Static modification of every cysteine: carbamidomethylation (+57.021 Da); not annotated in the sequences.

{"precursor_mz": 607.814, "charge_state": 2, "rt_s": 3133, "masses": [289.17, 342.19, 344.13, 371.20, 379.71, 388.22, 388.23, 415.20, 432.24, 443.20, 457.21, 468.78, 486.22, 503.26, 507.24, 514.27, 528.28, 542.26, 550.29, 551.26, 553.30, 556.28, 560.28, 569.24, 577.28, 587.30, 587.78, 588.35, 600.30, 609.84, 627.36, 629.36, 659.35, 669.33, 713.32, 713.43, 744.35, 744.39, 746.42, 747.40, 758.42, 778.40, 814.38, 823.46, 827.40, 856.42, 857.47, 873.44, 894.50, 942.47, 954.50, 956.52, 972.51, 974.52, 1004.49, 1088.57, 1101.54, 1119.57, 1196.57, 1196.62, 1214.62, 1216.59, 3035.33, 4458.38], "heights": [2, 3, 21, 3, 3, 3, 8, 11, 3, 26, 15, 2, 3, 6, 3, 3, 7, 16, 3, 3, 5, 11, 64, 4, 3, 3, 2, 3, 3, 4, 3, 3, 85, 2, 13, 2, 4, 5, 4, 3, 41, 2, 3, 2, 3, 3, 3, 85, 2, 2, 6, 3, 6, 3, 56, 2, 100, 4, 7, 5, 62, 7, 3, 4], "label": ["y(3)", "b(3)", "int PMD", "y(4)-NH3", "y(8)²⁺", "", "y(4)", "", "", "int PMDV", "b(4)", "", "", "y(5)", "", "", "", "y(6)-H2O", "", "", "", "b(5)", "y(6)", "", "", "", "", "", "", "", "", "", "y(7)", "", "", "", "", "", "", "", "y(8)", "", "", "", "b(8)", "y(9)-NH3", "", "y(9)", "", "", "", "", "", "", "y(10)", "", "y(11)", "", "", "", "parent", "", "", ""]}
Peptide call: LPMDVVGDVGGR (0.99)
Elemental formula: C51H87N15O17S
Theoretical neutral mass: 1213.6125 Da
Intensity explained: 78%
Bonds covered: 9 of 11
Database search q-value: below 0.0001
Measured neutral mass: 1213.613 Da
Stretches of unproven order: G10-R12

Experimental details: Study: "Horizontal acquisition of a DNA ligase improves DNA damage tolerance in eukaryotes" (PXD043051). The sample analysed here came from Adineta vaga. Conditions of this sample: material: whole animal soluble protein extract. Proteins were cut into peptides with trypsin. Instrument of acquisition: timsTOF Pro.